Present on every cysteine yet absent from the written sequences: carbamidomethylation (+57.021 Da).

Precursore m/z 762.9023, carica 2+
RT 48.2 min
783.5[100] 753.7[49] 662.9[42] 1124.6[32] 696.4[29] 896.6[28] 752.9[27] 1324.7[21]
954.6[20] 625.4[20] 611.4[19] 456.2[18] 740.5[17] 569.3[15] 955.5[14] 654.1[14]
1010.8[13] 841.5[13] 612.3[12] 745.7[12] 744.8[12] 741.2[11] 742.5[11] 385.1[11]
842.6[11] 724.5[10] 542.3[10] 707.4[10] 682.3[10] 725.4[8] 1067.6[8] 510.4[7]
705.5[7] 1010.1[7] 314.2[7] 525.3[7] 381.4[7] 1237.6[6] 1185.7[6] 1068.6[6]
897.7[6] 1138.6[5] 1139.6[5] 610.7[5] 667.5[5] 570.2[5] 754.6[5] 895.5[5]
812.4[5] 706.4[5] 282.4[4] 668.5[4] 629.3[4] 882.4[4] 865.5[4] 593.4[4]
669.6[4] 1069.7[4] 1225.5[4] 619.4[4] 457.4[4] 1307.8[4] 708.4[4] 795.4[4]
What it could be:
#1 TVSLNNLSADEVTR(+6)	99%
Calculated mass: 1523.7887 Da
Bond coverage: 10 of 13
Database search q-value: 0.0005
Protein: NADH dehydrogenase [ubiquinone] 1 alpha subcomplex subunit 2 (Ndufa2, Q9CQ75)
Location: 76-89
Protein's organism: Mus musculus
Measured neutral mass: 1523.790 Da
Residues whose order the peaks leave open: T1-V2, T13-R14
Interpreted peaks: y2 = 282.4, y3 = 381.4, y4 = 510.4, y5 = 625.4, y6 = 696.4, y7 = 783.5, y8 = 896.6, y10 = 1124.6, y11 = 1237.6, y11++ = 619.4, y12 = 1324.7, y12++ = 662.9, b6 = 629.3, b7 = 742.5, y12-NH3 = 1307.8, y12-H2O++ = 654.1, b6-H2O = 611.4, b7-H2O = 724.5, precursor-H2O++ = 753.7, y8 isotope = 897.7

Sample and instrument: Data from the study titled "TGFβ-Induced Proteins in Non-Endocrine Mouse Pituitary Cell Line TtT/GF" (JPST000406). Taxonomy: Mus musculus. Recorded for this sample: strain: TtT/GF; material: cultured cells; silac mix: vehicle (light) and TGFβ (heavy); fraction: fraction 4. Proteolytic enzyme: trypsin. Acquisition instrument: LTQ Orbitrap. Low-resolution MS/MS; allow 0.5 m/z on fragment masses.